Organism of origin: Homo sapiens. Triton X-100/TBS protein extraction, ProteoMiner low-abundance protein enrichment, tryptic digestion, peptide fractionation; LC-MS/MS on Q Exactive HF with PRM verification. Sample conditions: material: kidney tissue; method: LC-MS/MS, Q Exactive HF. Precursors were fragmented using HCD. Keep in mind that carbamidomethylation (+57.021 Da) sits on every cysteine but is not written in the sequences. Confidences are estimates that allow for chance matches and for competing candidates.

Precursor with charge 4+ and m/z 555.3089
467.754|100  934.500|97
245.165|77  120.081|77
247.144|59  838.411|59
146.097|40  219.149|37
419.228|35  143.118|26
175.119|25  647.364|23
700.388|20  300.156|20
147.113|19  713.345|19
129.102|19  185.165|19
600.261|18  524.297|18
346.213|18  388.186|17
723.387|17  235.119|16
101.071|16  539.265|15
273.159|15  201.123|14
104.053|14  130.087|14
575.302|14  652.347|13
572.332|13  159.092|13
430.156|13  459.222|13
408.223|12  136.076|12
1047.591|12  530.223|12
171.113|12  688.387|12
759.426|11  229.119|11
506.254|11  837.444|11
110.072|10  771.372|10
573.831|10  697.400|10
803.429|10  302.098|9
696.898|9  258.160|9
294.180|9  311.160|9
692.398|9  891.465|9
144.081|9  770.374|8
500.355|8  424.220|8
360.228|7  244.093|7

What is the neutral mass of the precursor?
2217.206 Da. Working: subtract the proton mass 1.00728 from the m/z, then multiply by 4.

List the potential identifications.
AVQDADLLVFVIPHQFIHR 99%

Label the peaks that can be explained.
175.119 y1, 572.332 y4, 700.388 y5, 837.444 y6, 419.228 y6++, 934.500 y7, 467.754 y7++, 1047.591 y8, 524.297 y8++, 573.831 y9++, 647.364 y10++, 696.898 y11++, 171.113 b2, 600.261 b6, 713.345 b7, 688.387 y11-NH3++, 143.118 a2, 201.123 internal DL-CO, 219.149 internal VF-CO, 229.119 internal DL, 235.119 internal PH, 244.093 internal QD, 247.144 internal VF, 300.156 internal ADL, 302.098 internal DAD, 346.213 internal VFV, 360.228 internal LVF, 430.156 internal QDAD, 101.071 imm(Q), 110.072 imm(H), 120.081 imm(F), 697.400 y11++ M+1
Apparently also in the isolation window: WVEDIQMAIDLAEK [z=3] - 147.113 y1, 530.223 b4, 575.302 y5, 759.426 y7, 771.372 b6